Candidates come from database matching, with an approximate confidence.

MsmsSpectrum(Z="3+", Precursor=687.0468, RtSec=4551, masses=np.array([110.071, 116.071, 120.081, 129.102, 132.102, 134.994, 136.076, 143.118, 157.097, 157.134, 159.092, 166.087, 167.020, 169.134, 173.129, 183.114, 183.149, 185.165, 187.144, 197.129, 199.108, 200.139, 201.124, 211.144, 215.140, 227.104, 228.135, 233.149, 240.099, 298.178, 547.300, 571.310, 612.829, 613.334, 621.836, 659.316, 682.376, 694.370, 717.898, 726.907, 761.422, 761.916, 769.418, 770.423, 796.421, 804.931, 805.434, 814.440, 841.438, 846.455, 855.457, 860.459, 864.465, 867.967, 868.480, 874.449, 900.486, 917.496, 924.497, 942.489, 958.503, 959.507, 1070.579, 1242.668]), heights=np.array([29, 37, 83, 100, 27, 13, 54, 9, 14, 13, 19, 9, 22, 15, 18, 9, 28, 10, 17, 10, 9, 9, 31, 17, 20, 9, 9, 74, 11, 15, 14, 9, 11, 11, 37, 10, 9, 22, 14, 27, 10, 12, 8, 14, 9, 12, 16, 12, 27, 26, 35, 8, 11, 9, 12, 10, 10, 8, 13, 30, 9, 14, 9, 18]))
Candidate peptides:
* RYLNFFTKATPLSSTVTL 99%
Formula: C96H151N23O27 | Theoretical neutral mass: 2058.1150 Da | Intensity explained: 59% | Bond coverage: 12 of 17 | From protein: Proliferating cell nuclear antigen (PCNA, P12004) | Position in protein: 210-227 | Organism: Homo sapiens | Observed mass: 2058.119 Da | Residues the ladder does not order: R1-N4, P11-L12, S14-T15
Fragment annotation: 120.081 F immonium; 132.102 y1; 136.076 Y immonium; 173.129 int(LS-CO); 183.114 int(LS-H2O); 183.149 int(PL-CO); 199.108 int(TP); 200.139 int(KA); 201.124 int(LS); 211.144 int(PL); 215.140 y2-H2O; 228.135 int(LN); 233.149 y2; 298.178 int(PLS); 547.300 b4; 571.310 b9(2+); 612.829 b10-H2O(2+); 613.334 b10-H2O(2+)+i; 621.836 b10(2+); 694.370 b5; 717.898 b12-H2O(2+); 726.907 b12(2+); 761.422 b13-H2O(2+); 761.916 b13-NH3(2+); 770.423 b13(2+); 804.931 b14-H2O(2+); 805.434 b14-NH3(2+); 841.438 b6; 855.457 b15-H2O(2+); 864.465 b15(2+); 942.489 b7; 1070.579 b8; 1242.668 b10

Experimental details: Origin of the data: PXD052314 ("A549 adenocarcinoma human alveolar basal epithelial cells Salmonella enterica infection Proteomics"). The study's record names Escherichia coli and Homo sapiens. Sample details: strain: A549; material: cells. Was there a digestion step? No, the peptides were measured without protease treatment. Instrument = Orbitrap Exploris 480; fragmentation = HCD.